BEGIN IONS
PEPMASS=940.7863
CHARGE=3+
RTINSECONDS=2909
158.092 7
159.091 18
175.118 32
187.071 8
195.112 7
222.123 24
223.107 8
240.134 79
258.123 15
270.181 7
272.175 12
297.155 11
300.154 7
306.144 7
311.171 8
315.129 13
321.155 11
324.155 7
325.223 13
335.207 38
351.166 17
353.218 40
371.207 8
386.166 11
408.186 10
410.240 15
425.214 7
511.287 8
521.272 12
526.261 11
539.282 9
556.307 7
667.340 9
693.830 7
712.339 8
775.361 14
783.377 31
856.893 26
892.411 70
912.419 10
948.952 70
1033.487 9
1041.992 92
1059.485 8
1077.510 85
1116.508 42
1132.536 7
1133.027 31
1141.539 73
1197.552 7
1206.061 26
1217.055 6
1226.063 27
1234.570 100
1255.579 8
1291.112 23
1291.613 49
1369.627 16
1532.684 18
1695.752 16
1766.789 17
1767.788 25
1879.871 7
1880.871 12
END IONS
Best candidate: [Gln->pyro-Glu]-QKIGEQAWIAYYNRGFEAWTSYR (99%)
Mods: cyclisation to pyroglutamate on the N-terminus | Chemical formula: C132H182N34O36 | Calculated mass: 2819.3456 Da | Error: -3.0 ppm | Share of listed intensity explained: 94% | Bonds covered: 19 of 22 | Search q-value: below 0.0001 | Precursor neutral mass: 2819.337 Da | Residues the ladder does not order: Q1-K2, N13-R14, S21-Y22
Annotation:
158.092  y(1)-NH3
159.091  imm(W)
175.118  y(1)
187.071  int GE
222.123  b(2)-H2O
223.107  b(2)-NH3
240.134  b(2)
258.123  int AW
300.154  int IGE
315.129  int GEQ
321.155  y(2)-NH3
325.223  a(3)
335.207  b(3)-H2O
353.218  b(3)
371.207  int AWI
386.166  int GEQA
408.186  y(3)-NH3
410.240  b(4)
425.214  y(3)
511.287  a(5)
521.272  b(5)-H2O
526.261  y(4)
539.282  b(5)
667.340  b(6)
693.830  y(11) 2+
712.339  y(5)
775.361  y(12) 2+
783.377  y(6)
856.893  y(13) 2+
892.411  y(14) 2+
912.419  y(7)
948.952  y(15) 2+
1033.487  y(16)-NH3 2+
1041.992  y(16) 2+
1059.485  y(8)
1077.510  y(17) 2+
1116.508  y(9)
1132.536  y(18)-H2O 2+
1133.027  y(18)-NH3 2+
1141.539  y(18) 2+
1197.552  y(19)-NH3 2+
1206.061  y(19) 2+
1226.063  y(20)-NH3 2+
1234.570  y(20) 2+
1255.579  y(10)-NH3
1291.112  y(21) 2+
1291.613  y(21) 2+ isotope
1369.627  y(11)-NH3
1532.684  y(12)-NH3
1695.752  y(13)-NH3
1766.789  y(14)-NH3
1767.788  y(14)-NH3 isotope
1879.871  y(15)-NH3
1880.871  y(15)-NH3 isotope

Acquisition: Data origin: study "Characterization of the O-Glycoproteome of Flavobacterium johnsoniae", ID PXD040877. Material from Flavobacterium johnsoniae UW101 was analysed. Sample details: strain: UW101; extract: SDS-PAGE gel bands, trypsin digest. The digestion used trypsin. MS/MS acquired on Orbitrap Fusion Lumos.